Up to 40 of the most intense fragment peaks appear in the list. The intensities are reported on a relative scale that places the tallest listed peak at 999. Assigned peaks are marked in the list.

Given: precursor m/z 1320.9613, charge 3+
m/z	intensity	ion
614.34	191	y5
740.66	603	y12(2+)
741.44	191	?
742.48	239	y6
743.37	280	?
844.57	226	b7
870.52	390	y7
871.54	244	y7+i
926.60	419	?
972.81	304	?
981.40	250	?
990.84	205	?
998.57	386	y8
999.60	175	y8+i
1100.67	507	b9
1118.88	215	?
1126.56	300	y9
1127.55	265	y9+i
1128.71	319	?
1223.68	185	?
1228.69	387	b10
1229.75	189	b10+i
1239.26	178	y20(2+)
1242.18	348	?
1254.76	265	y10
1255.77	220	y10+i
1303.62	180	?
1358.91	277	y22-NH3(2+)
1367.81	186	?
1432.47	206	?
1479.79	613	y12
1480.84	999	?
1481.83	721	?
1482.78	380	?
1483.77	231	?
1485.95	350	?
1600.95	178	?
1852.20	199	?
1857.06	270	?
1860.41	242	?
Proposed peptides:
- FQALQQQQQQQQNQQQQN(deam)QQPQQQQQQQQNPK: 10%
- FQALQQQQQQQQN(deam)QQQQNQQPQQQQQQQQNPK: 10%
- FQALQQQQQQQQNQQQQNQ(deam)QPQQQQQQQQNPK: 5%
- FQALQQQQQQQQ(deam)NQQQQNQQPQQQQQQQQNPK: 5%
The fragments leave the site open.

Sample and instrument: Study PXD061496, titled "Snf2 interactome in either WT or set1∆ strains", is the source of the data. The sample under study is from Saccharomyces cerevisiae. Sample conditions: material: Snf2-GFP affinity purification; extract: GFP nanobody pull-down, in-gel trypsin digest. Peptides were produced with trypsin as the protease. Instrument = Orbitrap Fusion. Fragment m/z values are accurate only to about 0.5.